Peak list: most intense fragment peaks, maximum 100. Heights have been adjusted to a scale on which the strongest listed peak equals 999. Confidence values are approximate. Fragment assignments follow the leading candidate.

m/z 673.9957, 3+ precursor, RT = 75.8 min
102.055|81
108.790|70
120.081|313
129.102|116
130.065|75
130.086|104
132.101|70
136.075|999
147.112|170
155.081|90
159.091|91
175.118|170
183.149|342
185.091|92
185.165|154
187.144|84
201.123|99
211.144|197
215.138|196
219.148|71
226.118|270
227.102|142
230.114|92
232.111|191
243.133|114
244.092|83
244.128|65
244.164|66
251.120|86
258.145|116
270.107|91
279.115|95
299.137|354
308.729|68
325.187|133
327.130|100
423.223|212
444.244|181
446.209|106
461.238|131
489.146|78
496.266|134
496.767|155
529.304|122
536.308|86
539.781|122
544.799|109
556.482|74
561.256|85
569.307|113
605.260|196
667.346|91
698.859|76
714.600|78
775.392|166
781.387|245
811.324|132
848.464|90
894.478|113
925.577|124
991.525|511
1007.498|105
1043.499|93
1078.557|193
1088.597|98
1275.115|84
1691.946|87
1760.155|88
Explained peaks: 102.055 Imm-E | 120.081 Imm-F | 129.102 y(1)-H2O | 130.086 y(1)-NH3 | 136.075 Imm-Y | 147.112 y(1) | 183.149 int PL-CO | 185.091 int SP | 201.123 int SL | 211.144 int PL | 244.092 int GGE | 258.145 y(2)-H2O | 299.137 a(2) | 325.187 int PLN | 327.130 b(2) | 423.223 y(3) | 496.266 y(8) 2+ | 496.767 y(8) 2+ iso1 | 536.308 y(4) | 539.781 y(9) 2+ | 569.307 int PLNML | 667.346 y(5) | 781.387 y(6) | 811.324 b(8)-H2O | 894.478 y(7) | 991.525 y(8) | 1078.557 y(9)
Best hit: YYGGETASLSPLNMLFEK
Assignment confidence: 0.99
Mods: none
Theoretical neutral mass: 2018.9659 Da
Share of listed intensity explained: 54%
Cleavages seen: 9 of 17
Source protein: Rab GDP dissociation inhibitor (LOC116301660, A0A6P8IIN4)
Measured neutral mass: 2018.965 Da
Order taken from the database: G3-L9, F16-E17

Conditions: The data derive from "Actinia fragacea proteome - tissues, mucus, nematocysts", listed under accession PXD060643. The sample originates from Actinia fragacea. Sample details: material: nematocysts; extract: SDT buffer protein extract, trypsin digest. The enzyme used for digestion was trypsin. Spectrometer: Q Exactive HF.